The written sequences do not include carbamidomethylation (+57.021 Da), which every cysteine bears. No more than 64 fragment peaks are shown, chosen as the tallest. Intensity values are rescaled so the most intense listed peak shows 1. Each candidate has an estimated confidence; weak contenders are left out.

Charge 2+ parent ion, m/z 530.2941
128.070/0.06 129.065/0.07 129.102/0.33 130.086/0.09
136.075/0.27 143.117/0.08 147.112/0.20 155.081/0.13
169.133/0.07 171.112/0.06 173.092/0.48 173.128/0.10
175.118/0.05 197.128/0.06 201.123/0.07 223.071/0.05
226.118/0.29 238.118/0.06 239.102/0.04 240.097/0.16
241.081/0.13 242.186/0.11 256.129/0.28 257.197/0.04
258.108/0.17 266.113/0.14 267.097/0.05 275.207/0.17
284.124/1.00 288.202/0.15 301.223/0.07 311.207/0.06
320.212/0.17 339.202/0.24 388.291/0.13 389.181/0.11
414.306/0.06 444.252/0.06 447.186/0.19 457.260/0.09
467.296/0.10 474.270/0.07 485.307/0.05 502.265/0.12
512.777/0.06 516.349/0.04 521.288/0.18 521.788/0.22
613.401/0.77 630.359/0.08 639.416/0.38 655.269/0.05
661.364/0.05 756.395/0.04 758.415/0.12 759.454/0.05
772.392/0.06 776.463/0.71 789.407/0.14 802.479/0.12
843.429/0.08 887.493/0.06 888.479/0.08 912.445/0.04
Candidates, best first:
1. (+26.02)-EQYPQIKK	good, 85%
Precursor mass error: -2.3 ppm | Intensity explained: 61% | Bonds covered: 6 of 7 | Measured neutral mass: 1058.574 Da | Stretches of unproven order: E1-Q2
Ion assignments:
128.070/0.06 [a1+] 129.065/0.07 [?] 129.102/0.33 [y1-H2O+] 130.086/0.09 [y1-NH3+]
136.075/0.27 [imm(Y)] 143.117/0.08 [?] 147.112/0.20 [y1+] 155.081/0.13 [?]
169.133/0.07 [?] 171.112/0.06 [?] 173.092/0.48 [?] 173.128/0.10 [?]
175.118/0.05 [?] 197.128/0.06 [?] 201.123/0.07 [?] 223.071/0.05 [?]
226.118/0.29 [internal PQ] 238.118/0.06 [?] 239.102/0.04 [?] 240.097/0.16 [?]
241.081/0.13 [?] 242.186/0.11 [internal IK] 256.129/0.28 [a2+] 257.197/0.04 [y2-H2O+]
258.108/0.17 [?] 266.113/0.14 [b2-H2O+] 267.097/0.05 [b2-NH3+] 275.207/0.17 [y2+]
284.124/1.00 [b2+] 288.202/0.15 [?] 301.223/0.07 [?] 311.207/0.06 [?]
320.212/0.17 [?] 339.202/0.24 [internal PQI] 388.291/0.13 [y3+] 389.181/0.11 [internal QYP]
414.306/0.06 [?] 444.252/0.06 [y7-NH3++] 447.186/0.19 [b3+] 457.260/0.09 [?]
467.296/0.10 [internal PQIK] 474.270/0.07 [?] 485.307/0.05 [?] 502.265/0.12 [internal YPQI]
512.777/0.06 [?] 516.349/0.04 [y4+] 521.288/0.18 [precursor-H2O++] 521.788/0.22 [precursor-H2O++ 13C]
613.401/0.77 [y5+] 630.359/0.08 [?] 639.416/0.38 [?] 655.269/0.05 [b5-NH3+]
661.364/0.05 [?] 756.395/0.04 [?] 758.415/0.12 [?] 759.454/0.05 [?]
772.392/0.06 [?] 776.463/0.71 [y6+] 789.407/0.14 [?] 802.479/0.12 [?]
843.429/0.08 [?] 887.493/0.06 [y7-NH3+] 888.479/0.08 [?] 912.445/0.04 [?]

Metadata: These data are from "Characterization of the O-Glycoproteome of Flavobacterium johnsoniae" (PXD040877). The sample analysed here came from Flavobacterium johnsoniae UW101. Sample details: strain: UW101; extract: SDS-PAGE gel bands, trypsin digest. Enzymatic digestion was performed using trypsin. The experiment used Orbitrap Fusion Lumos as its mass spectrometer.